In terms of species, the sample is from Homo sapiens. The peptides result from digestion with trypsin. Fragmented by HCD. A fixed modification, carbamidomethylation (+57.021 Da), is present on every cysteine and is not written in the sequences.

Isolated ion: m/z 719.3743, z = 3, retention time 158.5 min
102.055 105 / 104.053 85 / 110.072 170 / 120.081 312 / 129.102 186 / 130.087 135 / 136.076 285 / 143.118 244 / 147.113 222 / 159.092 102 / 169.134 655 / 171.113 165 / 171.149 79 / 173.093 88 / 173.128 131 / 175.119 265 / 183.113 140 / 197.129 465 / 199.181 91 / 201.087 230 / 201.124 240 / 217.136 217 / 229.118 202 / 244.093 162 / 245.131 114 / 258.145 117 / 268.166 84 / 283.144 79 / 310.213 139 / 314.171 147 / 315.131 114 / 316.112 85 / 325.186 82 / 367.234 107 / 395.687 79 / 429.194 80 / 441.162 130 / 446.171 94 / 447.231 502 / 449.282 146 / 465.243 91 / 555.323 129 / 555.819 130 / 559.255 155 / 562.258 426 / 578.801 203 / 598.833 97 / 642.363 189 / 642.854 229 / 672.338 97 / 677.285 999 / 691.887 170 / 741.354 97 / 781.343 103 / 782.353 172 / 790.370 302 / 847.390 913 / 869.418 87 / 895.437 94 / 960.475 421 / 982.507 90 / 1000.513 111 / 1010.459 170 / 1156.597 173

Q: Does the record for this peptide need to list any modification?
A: Yes, it bears deamidation on N16.

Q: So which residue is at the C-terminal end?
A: Residue: arginine (R).

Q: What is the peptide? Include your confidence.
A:
#1 IMDQAITVGAPVIGLN[Deamidated]DSGGAR - very high, 99%

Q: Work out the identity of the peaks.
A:
677.285	y7
847.390	y9
169.134	internal PV-CO
447.231	y5
197.129	internal PV
562.258	y6
960.475	y10
790.370	y8
175.119	y1
143.118	internal IG-CO
201.124	internal TV
217.136	a2
578.801	y12^2+
229.118	internal LN[Deamidated]
1156.597	y12
171.113	internal IG
244.093	internal DQ
559.255	b5
183.113	internal TV-H2O
310.213	internal PVI
173.128	internal TV-CO
258.145	internal TVG
315.131	internal DQA
245.131	b2
1000.513	b10
367.234	internal PVIG
672.338	b6
446.171	internal MDQA
982.507	b10-H2O
104.053	imm(M)
268.166	internal APV
325.186	internal VGAP
395.687	y8^2+

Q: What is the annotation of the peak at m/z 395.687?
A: You are looking at y8^2+ at m/z 395.687, which corresponds to the last 8 residues (LNDSGGAR), charge 2+.

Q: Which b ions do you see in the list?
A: b2, b5, b6 and b10.